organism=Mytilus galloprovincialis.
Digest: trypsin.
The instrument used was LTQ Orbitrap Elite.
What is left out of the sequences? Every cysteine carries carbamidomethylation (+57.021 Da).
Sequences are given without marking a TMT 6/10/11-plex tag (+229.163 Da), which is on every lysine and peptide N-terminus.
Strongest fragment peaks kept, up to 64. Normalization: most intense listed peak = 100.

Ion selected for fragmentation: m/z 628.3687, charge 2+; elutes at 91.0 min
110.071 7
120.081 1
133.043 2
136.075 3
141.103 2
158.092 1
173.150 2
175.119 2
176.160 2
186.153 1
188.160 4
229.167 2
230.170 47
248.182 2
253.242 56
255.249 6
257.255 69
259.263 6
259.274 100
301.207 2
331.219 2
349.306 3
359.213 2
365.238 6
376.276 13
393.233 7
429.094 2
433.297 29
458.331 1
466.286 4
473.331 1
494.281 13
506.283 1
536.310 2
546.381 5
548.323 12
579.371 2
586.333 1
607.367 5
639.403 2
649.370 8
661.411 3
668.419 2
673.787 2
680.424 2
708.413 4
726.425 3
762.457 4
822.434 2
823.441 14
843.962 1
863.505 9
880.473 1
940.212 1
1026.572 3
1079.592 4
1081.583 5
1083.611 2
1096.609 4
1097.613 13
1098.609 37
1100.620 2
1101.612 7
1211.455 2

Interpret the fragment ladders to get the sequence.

A precursor at m/z 628.3687 with charge 2+ means a neutral mass of 1254.723 Da.

y series, C-terminal residue first, counted from water plus a proton (19.018):
y1 376.276: +357.258 = K(+229.16)
y2 433.297: +57.021 = G
y3 548.323: +115.026 = a mass that would fit D
y4 649.370: +101.047 = T
y5 762.457: +113.087 = L/I
y6 863.505: +101.048 = T
From: last y ion; to: whole peptide (MH+); difference: 392.23 = Y with the terminal +229.16

b ladder as read from the N-terminus, with a proton (1.007) as the base:
b1 393.233: +392.226 = Y with the terminal +229.16
b2 494.281: +101.048 = T
b3 607.367: +113.086 = L/I
b4 708.413: +101.046 = T
b5 823.441: +115.028 = a mass that would fit D
(MH+ - H2O) less the final b ion: 414.28 = tentatively G + K(+229.16), order unknown

Sequence with mass gaps: YTLT<gap 115.028>GK. I and L are not distinguished.

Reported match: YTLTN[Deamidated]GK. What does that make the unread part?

N[Deamidated] weighs 115.027, for the gap of 115.028.
Peptide mass: 1254.723 Da (calculated).

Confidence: 98%
Peak identities:
y1	376.276
y2	433.297
y3	548.323
y4	649.370
y5	762.457
y6	863.505
b1	393.233
b2	494.281
b3	607.367
b4	708.413
b5	823.441
a1	365.238
a2	466.286
a3	579.371
a4	680.424
Y immonium	136.075
tag ion	230.170